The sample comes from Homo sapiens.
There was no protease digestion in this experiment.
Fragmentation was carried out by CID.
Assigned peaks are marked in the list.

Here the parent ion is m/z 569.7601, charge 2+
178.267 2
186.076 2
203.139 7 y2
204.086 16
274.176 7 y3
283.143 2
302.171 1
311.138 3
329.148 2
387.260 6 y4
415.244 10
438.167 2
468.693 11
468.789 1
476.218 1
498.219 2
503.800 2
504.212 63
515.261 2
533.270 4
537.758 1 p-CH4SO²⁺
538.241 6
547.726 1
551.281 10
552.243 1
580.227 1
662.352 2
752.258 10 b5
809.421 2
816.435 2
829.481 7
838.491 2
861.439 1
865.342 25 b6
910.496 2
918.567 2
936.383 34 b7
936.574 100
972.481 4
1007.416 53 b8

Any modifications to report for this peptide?
Yes. Modification(s): oxidation on M3.

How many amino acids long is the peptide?
Number of residues: 9.

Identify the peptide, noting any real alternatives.
* YYM[+15.9949]DYLAAL (confidence 99%)
Likely co-fragmented peptide: KSFEGLFYF [z=2] - y2 (329.148) | y3 (476.218) | b6 (662.352) | b7 (809.421) | b8 (972.481)